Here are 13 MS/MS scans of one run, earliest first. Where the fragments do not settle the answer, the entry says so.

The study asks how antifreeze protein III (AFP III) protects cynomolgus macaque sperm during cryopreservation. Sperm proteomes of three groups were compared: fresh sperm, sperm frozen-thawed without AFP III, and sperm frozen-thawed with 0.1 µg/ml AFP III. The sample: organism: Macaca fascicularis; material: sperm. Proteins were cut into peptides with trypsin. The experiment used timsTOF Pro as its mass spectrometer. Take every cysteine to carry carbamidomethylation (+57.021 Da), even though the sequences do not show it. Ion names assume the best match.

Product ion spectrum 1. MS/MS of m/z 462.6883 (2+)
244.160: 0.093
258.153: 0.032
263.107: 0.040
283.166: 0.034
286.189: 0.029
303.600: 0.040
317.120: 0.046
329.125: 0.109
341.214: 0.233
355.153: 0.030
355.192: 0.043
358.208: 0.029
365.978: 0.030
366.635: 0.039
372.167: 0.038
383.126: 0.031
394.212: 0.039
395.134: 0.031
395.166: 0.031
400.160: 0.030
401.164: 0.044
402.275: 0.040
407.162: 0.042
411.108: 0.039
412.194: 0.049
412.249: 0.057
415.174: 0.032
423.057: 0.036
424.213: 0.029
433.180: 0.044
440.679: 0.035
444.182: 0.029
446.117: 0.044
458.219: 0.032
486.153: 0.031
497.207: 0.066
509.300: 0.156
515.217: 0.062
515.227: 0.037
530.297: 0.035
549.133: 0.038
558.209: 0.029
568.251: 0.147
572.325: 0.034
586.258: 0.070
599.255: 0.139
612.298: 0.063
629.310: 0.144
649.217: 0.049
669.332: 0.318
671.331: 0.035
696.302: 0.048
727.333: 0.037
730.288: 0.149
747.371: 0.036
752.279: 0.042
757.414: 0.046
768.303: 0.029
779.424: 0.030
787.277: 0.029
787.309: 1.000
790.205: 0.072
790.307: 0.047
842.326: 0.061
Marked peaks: 599.255 = y4, 730.288 = y5, 787.309 = y6, 486.153 = b4, 649.217 = b5, 258.153 = y2-H2O, 366.635 = b6-H2O++
Best candidate: HGMCYTR 0.98
PTMs: only the fixed ones
Elemental formula: C37H57N13O11S2

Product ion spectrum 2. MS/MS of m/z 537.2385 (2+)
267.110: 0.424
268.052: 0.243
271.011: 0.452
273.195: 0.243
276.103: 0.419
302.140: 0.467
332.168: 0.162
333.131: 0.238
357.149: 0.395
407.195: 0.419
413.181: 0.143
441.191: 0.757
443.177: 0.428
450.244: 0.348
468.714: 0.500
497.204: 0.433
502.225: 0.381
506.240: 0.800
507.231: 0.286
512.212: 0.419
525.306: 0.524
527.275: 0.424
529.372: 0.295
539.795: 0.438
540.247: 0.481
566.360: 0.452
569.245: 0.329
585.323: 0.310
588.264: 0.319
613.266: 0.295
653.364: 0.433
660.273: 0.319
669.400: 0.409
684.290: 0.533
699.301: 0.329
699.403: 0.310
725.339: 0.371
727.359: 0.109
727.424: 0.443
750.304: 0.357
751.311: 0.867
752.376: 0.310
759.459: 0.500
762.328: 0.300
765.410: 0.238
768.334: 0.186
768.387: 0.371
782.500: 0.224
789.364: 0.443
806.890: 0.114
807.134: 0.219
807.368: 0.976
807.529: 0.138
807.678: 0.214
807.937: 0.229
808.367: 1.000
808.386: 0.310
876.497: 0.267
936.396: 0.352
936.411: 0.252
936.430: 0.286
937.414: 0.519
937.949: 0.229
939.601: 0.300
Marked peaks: 506.240 = y4, 936.430 = y8, 468.714 = y8++, 267.110 = b2, 768.334 = b7, 789.364 = y7-H2O, 441.191 = b8-H2O++
Best candidate: HET[-18.0106]FAAEMR 0.80

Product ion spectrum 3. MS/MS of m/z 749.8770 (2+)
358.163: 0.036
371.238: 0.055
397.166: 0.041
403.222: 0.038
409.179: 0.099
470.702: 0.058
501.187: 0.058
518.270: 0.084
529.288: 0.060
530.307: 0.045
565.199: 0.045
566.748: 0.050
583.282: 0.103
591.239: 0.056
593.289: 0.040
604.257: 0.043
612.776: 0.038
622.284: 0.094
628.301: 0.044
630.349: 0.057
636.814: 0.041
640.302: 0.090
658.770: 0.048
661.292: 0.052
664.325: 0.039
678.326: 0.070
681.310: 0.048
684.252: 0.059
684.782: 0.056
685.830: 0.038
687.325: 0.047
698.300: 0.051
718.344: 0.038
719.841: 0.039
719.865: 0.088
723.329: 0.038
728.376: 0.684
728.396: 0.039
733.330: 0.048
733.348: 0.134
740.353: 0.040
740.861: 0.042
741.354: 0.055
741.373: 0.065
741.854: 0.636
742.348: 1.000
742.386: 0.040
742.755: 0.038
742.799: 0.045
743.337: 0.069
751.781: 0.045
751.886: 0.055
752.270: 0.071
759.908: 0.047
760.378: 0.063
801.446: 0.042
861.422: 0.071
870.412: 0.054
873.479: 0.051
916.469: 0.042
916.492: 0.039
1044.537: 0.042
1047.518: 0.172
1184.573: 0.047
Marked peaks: 371.238 = y3, 630.349 = y6, 801.446 = y7, 916.492 = y8, 1044.537 = y9, 685.830 = y11++, 583.282 = b4, 698.300 = b5, 740.861 = p-H2O++, 741.373 = p-NH3++
Best candidate: KYYQDK[+43.0058]TGTVPR 0.40

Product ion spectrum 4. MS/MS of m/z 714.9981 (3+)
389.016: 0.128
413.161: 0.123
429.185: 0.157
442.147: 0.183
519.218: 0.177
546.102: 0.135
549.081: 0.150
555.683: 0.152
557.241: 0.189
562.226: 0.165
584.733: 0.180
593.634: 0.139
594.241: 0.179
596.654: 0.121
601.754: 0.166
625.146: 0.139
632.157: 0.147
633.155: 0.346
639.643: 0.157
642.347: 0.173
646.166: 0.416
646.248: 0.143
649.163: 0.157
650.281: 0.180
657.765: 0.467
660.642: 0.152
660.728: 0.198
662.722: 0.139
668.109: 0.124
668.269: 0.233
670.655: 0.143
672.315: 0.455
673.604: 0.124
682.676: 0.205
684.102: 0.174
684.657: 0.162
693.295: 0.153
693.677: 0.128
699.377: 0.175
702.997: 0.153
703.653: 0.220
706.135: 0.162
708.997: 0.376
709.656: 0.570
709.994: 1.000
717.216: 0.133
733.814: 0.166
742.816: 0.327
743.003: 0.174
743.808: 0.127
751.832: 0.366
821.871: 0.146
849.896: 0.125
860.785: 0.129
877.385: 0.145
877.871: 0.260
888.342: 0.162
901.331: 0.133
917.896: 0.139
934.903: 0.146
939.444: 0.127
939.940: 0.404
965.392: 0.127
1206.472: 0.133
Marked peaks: 642.347 = y6, 699.377 = y7, 939.444 = y17++, 672.315 = y18+++, 429.185 = b3, 557.241 = b4, 888.342 = b7, 601.754 = b10++, 934.903 = b17++, 668.269 = b5-H2O, 657.765 = b11-NH3++, 742.816 = b13-NH3++, 708.997 = p-H2O+++
Best candidate: QHYQESDKGEELGPGNVQK 0.70

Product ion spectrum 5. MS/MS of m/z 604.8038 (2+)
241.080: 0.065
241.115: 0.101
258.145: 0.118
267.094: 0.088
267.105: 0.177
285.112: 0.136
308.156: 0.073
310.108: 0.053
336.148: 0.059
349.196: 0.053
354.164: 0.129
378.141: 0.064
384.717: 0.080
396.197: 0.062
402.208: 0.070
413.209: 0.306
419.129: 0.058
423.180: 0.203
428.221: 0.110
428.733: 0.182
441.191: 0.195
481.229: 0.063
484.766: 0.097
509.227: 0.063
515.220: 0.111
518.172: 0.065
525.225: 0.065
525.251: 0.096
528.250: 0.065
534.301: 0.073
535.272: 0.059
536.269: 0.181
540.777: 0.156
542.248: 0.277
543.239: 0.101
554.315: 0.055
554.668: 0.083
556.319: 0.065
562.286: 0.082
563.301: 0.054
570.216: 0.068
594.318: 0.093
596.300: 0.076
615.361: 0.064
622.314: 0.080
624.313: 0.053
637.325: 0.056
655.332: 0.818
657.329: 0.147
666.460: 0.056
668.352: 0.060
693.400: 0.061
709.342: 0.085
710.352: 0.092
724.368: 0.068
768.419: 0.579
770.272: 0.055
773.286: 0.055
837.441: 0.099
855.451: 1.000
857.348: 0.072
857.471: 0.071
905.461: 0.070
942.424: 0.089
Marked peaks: 413.209 = y3, 542.248 = y4, 655.332 = y5, 768.419 = y6, 384.717 = y6++, 855.451 = y7, 428.221 = y7++, 484.766 = y8++, 241.080 = b2, 354.164 = b3, 441.191 = b4, 258.145 = y2-H2O, 525.225 = y4-NH3, 637.325 = y5-H2O, 837.441 = y7-H2O, 540.777 = y9-NH3++, 336.148 = b3-H2O, 423.180 = b4-H2O, 536.269 = b5-H2O, 596.300 = p-NH3++, 267.105 = int. EH, 509.227 = int. LEHE
Best candidate: [-18.0106]-EEISLLEHEK 0.75

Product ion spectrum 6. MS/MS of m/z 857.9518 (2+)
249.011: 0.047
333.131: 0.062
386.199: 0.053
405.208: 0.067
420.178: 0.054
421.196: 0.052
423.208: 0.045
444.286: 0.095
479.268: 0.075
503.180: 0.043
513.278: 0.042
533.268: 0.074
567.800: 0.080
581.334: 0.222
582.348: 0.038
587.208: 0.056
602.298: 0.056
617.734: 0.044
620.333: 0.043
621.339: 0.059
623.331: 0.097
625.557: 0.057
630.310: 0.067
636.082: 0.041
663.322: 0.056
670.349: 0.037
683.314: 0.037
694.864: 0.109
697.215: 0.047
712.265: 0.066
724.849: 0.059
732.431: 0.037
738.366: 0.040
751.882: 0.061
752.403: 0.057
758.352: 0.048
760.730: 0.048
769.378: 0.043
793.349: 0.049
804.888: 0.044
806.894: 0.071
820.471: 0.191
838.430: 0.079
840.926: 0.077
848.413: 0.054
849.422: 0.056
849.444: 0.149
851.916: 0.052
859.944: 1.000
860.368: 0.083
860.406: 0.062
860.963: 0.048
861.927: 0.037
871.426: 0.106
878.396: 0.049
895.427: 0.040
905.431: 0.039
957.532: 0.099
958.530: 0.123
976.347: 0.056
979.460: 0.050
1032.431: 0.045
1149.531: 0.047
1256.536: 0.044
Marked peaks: 444.286 = y4, 820.471 = y8, 957.532 = y9, 479.268 = y9++, 620.333 = y12++, 533.268 = b5, 895.427 = b8, 878.396 = b8-NH3, 849.444 = p-NH3++
Best candidate: TLNFGPQHPAAHGVLR 0.75

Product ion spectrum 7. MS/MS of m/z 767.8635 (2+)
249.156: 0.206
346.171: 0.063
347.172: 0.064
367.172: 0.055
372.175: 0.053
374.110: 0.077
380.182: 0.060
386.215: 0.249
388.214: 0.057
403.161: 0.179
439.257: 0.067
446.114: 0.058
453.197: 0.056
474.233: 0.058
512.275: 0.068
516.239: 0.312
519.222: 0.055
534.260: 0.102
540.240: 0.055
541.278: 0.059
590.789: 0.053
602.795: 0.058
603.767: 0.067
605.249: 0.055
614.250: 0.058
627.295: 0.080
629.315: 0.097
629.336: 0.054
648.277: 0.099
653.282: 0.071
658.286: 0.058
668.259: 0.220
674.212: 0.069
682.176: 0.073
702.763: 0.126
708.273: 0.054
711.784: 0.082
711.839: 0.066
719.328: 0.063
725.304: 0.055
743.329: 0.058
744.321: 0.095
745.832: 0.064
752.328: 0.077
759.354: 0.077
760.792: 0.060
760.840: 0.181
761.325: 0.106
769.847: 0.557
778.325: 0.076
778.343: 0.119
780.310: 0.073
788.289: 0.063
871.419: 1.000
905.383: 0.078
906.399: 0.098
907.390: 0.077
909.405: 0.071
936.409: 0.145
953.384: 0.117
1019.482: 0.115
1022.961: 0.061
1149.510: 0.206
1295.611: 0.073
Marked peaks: 386.215 = y3, 778.343 = y6, 906.399 = y7, 1019.482 = y8, 1295.611 = y10, 403.161 = b3, 516.239 = b4, 629.336 = b5, 1149.510 = b9, 761.325 = y6-NH3, 759.354 = p-NH3++
Best candidate: QE[-18.0106]YLLQYNDPNR 0.40

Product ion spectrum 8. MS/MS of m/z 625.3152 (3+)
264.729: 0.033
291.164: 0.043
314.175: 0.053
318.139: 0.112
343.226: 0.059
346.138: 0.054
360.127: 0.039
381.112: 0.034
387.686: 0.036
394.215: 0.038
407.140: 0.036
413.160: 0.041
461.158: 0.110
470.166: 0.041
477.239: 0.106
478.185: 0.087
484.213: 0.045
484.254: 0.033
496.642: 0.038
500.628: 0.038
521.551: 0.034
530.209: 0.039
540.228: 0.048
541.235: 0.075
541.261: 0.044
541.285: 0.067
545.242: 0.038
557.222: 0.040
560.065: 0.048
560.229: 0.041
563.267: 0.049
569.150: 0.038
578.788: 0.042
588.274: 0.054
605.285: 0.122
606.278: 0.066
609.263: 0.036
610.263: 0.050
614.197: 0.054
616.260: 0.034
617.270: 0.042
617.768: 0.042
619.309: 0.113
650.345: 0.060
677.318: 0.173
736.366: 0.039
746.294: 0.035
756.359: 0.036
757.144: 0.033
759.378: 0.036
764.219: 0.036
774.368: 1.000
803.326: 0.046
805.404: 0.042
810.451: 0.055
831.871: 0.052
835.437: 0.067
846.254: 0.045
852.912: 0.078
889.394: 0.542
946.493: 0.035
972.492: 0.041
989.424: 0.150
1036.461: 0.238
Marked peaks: 605.285 = y6, 805.404 = y8, 736.366 = b8, 835.437 = b9, 972.492 = b10, 578.788 = b12++, 619.309 = p-H2O+++
Best candidate: GLTGNHGVVHPSLADSANK 0.60

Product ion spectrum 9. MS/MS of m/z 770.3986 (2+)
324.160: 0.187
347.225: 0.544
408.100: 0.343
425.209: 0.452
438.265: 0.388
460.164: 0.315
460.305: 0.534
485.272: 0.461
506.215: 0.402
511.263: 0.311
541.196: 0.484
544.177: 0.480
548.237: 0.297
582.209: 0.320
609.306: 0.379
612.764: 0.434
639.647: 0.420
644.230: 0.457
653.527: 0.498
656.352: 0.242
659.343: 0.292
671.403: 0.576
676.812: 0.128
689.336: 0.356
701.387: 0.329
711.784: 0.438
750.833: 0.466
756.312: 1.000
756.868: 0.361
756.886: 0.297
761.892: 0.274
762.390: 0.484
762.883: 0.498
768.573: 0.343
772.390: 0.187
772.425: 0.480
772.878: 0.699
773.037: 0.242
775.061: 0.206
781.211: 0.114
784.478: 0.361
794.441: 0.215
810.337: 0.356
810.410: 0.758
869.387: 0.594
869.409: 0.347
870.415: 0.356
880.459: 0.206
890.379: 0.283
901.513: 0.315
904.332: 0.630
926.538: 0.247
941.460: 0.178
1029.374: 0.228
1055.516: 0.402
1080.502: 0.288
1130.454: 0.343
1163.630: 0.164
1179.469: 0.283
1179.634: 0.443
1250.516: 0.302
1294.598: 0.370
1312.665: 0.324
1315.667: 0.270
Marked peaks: 347.225 = y3, 460.305 = y4, 671.403 = y6, 784.478 = y7, 1312.665 = y12, 756.312 = b7, 869.409 = b8, 1080.502 = b10, 1294.598 = b12, 324.160 = b3-H2O, 761.892 = p-NH3++, 762.390 = p-NH3++ iso1, 870.415 = b8 iso1
Best candidate: QVNEST[-18.0106]DIPNITVK 0.10; else QVNES[-18.0106]TDIPNITVK 0.05; else QVNESTD[-18.0106]IPNITVK 0.05; else QVNE[-18.0106]STDIPNITVK 0.05
Same sequence; the site is what is uncertain.

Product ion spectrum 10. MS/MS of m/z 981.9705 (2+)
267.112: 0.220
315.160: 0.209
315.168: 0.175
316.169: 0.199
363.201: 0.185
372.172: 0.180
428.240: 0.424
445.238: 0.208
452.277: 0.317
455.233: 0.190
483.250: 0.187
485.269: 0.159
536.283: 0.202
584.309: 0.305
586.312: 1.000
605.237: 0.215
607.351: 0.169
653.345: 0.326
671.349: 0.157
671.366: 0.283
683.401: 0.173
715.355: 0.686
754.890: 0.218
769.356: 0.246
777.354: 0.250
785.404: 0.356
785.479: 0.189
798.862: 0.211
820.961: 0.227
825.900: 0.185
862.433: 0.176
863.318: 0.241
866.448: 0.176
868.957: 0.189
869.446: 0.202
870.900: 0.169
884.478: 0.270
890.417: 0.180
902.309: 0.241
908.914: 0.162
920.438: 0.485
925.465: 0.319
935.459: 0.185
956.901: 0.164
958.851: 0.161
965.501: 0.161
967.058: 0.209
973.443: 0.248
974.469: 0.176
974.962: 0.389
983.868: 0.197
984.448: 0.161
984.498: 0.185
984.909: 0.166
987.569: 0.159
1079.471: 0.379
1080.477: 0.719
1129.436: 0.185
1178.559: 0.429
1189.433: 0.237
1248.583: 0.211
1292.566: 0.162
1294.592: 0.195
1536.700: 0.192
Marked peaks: 586.312 = y5, 715.355 = y6, 862.433 = y7, 1079.471 = y9, 1178.559 = y10, 1292.566 = y11, 315.168 = b3, 428.240 = b4, 485.269 = b5, 671.366 = b7, 785.404 = b8, 884.478 = b9, 1248.583 = b12, 653.345 = b7-H2O, 973.443 = p-NH3++
Best candidate: SNILGSVNVCGFEPDQVK 0.90
PTMs: only the fixed ones
Elemental formula: C84H135N23O29S

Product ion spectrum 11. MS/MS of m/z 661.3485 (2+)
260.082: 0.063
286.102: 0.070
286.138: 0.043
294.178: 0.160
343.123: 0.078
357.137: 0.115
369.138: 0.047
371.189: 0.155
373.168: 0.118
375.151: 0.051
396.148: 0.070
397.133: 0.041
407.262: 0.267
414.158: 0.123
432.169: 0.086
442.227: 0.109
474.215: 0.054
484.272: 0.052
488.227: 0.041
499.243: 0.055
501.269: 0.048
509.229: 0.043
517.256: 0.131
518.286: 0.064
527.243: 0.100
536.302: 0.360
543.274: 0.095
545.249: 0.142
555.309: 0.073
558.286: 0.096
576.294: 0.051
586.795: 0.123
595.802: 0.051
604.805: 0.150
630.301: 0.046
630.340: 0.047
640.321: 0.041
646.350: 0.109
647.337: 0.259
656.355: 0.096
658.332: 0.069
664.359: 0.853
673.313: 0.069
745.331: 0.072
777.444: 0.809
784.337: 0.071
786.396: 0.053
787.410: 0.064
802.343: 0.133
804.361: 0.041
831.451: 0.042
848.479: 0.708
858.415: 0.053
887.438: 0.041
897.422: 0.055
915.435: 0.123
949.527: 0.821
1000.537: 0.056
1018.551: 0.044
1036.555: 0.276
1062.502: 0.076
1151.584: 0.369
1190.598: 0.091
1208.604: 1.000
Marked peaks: 294.178 = y2, 407.262 = y3, 536.302 = y4, 664.359 = y5, 1208.604 = y10, 604.805 = y10++, 658.332 = b6, 786.396 = b7, 915.435 = b8, 646.350 = y5-H2O, 647.337 = y5-NH3, 1190.598 = y10-H2O, 595.802 = y10-H2O++, 640.321 = b6-H2O, 897.422 = b8-H2O, 630.340 = a6, 887.438 = a8, 371.189 = int. QEL, 442.227 = int. AQEL, 474.215 = int. SKQ[+0.9840]E
Best candidate: ISKQ[+0.9840]EAQELFK 0.95
PTMs: deamidation on Q4
Elemental formula: C59H96N14O20

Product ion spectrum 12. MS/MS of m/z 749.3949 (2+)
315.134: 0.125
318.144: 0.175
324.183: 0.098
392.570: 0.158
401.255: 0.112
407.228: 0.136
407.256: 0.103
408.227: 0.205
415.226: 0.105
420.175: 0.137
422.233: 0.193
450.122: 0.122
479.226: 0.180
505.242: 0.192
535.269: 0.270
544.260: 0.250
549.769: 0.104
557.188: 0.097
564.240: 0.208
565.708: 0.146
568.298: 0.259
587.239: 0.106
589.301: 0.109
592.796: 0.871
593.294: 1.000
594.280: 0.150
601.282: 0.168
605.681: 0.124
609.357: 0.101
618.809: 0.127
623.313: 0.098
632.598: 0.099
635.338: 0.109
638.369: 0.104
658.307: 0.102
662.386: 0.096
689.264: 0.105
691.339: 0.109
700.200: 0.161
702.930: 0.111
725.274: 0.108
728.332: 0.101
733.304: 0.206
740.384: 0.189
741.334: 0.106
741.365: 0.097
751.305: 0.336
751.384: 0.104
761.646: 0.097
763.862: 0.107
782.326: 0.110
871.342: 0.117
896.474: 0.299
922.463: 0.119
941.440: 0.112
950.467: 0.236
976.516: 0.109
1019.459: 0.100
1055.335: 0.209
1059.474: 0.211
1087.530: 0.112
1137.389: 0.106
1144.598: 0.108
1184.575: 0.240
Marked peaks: 407.228 = y3, 635.338 = y5, 950.467 = y8, 1087.530 = y9, 544.260 = y9++, 1184.575 = y10, 592.796 = y10++, 535.269 = y9-H2O++, 618.809 = b11-H2O++, 740.384 = p-H2O++, 593.294 = y10++ iso1
Best candidate: LSIPHSDLLDYPK 0.75

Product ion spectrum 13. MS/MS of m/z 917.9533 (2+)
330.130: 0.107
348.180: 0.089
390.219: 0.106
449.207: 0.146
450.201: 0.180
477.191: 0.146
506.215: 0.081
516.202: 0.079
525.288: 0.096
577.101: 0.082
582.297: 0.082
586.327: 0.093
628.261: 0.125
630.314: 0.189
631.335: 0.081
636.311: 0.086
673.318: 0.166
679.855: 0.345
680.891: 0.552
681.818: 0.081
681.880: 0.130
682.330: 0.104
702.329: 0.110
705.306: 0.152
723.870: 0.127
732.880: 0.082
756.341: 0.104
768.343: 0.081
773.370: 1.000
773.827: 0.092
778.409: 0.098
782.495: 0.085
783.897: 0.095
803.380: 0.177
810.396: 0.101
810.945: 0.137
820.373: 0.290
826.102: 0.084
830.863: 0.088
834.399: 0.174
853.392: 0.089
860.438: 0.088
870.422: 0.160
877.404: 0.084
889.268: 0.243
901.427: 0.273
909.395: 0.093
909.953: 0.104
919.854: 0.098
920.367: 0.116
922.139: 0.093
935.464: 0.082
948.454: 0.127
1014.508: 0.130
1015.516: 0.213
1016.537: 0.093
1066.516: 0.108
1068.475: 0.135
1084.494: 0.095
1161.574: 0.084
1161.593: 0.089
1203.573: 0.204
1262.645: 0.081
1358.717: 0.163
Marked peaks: 773.370 = y7, 901.427 = y8, 1014.508 = y9, 1161.593 = y10, 810.396 = y14++, 330.130 = b3, 477.191 = b4, 673.318 = b6, 820.373 = b7, 756.341 = y7-NH3, 1015.516 = y9 iso1
Best candidate: DVDFPVFLQPTNANEK isolated at M+1 0.90
PTMs: none
Elemental formula: C83H124N20O27